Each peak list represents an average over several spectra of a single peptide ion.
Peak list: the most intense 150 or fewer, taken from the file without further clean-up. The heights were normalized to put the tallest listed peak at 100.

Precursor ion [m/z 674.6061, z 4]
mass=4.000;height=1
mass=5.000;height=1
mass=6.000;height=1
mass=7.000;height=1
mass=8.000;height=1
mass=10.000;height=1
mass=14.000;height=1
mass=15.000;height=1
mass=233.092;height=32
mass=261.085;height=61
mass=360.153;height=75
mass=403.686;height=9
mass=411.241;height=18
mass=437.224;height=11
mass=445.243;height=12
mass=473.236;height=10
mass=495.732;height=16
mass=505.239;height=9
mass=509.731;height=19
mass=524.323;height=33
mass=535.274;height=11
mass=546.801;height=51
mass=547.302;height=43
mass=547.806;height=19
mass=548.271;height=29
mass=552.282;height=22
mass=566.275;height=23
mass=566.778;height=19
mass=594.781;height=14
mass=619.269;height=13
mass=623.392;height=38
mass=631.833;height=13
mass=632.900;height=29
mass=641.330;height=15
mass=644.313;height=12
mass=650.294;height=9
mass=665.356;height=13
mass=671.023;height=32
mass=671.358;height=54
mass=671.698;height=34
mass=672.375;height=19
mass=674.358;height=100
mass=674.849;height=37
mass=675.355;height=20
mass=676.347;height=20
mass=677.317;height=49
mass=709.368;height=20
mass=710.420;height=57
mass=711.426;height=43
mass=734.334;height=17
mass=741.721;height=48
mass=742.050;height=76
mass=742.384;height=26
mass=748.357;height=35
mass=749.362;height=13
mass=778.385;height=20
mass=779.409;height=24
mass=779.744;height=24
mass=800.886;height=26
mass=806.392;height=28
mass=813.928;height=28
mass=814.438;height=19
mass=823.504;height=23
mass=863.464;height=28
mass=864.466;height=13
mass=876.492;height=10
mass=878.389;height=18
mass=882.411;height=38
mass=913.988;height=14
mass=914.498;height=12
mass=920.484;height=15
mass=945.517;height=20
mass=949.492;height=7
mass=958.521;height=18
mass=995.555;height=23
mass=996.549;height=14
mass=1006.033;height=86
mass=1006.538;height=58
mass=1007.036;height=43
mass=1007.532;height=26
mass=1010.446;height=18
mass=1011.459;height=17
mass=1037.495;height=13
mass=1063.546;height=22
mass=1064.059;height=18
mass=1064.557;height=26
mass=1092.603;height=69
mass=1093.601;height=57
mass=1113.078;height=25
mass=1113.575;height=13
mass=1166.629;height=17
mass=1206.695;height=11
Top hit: MEVLPDPSTVHFHLPGDLSVLVHR
Match confidence: 0.99
Molecular formula: C122H191N33O34S; Matched intensity: 64%; Bonds covered: 16 of 23; Order not fixed by the main ion series: M1-E2, P7-S8, H11-F12, H13-L14, G16-D17, V22-R24
Identified fragments:
233.092 a2
261.085 b2
360.153 b3
411.241 y3
445.243 a4
473.236 b4
524.323 y4
535.274 int(HFHL)
546.801 y10²⁺
547.302 y10²⁺+i
547.806 y10²⁺+2i
552.282 b5-H2O
594.781 b11-H2O²⁺
623.392 y5
671.023 y18³⁺
671.358 y18³⁺+i
671.698 y18³⁺+2i
677.317 b12²⁺
709.368 y19³⁺
710.420 y6
711.426 y6+i
741.721 y20³⁺
742.050 y20³⁺+i
742.384 y20³⁺+2i
779.409 y21³⁺
779.744 y21³⁺+i
813.928 y14²⁺
814.438 y14²⁺+i
823.504 y7
863.464 y15²⁺
913.988 y16²⁺
914.498 y16²⁺+i
995.555 y9
996.549 y9+i
1006.033 y18²⁺
1006.538 y18²⁺+i
1007.036 y18²⁺+2i
1007.532 y18²⁺+3i
1063.546 y19²⁺
1064.059 y19²⁺+i
1064.557 y19²⁺+2i
1092.603 y10
1093.601 y10+i

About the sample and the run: The sample was prepared from Zea mays. How were the ions fragmented? By CID.